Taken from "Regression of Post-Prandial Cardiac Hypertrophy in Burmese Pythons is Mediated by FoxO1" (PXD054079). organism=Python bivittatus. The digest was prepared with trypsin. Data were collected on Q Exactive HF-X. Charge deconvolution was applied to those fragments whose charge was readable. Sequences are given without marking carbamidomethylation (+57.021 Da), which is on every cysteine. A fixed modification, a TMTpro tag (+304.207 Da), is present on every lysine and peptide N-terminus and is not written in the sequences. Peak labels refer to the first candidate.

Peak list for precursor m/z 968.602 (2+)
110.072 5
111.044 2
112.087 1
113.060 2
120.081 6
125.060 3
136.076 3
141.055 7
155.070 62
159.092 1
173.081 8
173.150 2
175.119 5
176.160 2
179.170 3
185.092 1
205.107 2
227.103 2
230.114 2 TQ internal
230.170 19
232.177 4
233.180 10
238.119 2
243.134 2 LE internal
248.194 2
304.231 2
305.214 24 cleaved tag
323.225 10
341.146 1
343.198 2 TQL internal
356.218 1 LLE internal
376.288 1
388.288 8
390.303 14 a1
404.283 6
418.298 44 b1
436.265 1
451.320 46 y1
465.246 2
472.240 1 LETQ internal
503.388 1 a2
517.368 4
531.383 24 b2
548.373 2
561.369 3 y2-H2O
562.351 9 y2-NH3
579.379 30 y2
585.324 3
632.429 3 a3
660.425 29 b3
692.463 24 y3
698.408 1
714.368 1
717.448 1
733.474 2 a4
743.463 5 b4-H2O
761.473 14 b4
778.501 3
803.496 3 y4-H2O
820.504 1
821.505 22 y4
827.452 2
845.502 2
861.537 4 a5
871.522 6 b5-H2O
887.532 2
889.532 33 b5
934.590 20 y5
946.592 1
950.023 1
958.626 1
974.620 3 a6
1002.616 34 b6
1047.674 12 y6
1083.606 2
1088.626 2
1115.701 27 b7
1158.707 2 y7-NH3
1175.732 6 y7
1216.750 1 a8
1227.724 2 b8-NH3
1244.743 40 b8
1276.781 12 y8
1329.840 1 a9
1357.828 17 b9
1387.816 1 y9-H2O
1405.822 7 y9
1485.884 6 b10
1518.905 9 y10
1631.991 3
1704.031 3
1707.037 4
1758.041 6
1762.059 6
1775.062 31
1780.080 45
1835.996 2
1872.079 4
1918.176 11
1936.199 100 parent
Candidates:
  LLETQLLEIQK: firm
Calculated mass: 1935.1902 Da; Protein: GRIP and coiled-coil domain-containing protein 2 isoform X1 (GCC2, A0A9F2Q4A0); Residues: 1086-1096; Measured neutral mass: 1935.189 Da; Order taken from the database: none